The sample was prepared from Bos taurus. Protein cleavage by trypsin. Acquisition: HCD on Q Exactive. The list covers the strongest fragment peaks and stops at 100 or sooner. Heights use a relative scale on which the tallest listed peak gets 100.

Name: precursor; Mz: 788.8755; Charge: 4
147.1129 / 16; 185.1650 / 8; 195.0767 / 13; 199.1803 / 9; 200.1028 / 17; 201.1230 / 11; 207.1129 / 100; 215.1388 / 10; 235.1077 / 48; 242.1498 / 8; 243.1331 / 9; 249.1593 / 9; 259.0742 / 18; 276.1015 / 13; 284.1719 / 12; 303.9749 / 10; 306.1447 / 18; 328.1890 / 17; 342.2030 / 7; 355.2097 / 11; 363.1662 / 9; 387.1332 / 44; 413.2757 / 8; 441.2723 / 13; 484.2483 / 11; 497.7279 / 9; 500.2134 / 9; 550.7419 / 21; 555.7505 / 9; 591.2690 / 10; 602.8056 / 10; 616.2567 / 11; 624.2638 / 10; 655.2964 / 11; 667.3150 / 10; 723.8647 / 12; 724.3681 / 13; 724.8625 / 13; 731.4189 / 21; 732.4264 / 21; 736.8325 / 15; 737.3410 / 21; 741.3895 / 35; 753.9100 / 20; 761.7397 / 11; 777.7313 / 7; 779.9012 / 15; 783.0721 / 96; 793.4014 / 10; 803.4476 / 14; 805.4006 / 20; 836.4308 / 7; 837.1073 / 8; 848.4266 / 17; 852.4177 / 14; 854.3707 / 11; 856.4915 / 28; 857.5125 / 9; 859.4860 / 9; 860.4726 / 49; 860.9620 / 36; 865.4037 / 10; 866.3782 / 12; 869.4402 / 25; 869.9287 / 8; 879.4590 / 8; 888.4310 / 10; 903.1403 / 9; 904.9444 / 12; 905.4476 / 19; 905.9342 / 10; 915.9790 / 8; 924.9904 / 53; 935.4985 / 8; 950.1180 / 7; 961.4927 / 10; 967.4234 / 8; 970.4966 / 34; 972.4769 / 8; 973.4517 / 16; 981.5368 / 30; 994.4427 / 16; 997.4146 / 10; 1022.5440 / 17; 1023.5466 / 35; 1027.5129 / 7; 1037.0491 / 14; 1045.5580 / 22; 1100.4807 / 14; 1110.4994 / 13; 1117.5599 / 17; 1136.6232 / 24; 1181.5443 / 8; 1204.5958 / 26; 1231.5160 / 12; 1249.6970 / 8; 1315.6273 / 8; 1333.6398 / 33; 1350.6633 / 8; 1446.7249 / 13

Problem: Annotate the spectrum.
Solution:
y1 +K 147.11
y2 +H 284.17
y3 +A 355.21
y4 +E 484.25
y7 +GSI 741.39
y8 +Q 869.44
y9 +T 970.50
y10 +F 1117.56
y11 +S 1204.60
y11++ 602.81
y12 +E 1333.64
y13 +I 1446.72
y13++ 723.86
y14++ +Y 805.40
y16++ +AQ 904.94
y17++ +L 961.49
b2 +AY 235.11
b3 +A 306.14
b10 1100.48
b10++ 550.74
b11 +M 1231.52
b11++ 616.26
y7-NH3 724.37
y8-NH3 852.42
y12-H2O 1315.63
a2 207.11
int. AQY 363.17
y16++ iso1 905.45

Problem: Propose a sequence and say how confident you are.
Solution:
1. AYAANSHQEQMLAQYIESFTQGSIEAHK (confident)
Further peaks fit a co-eluting peptide: LHDEEIQELQAQIQEQHVQIDMDVSKPDLTAALR, charge 5, m/z 789.00; its peaks: b5 624.26, y8 856.49, b7 865.40, b8 994.44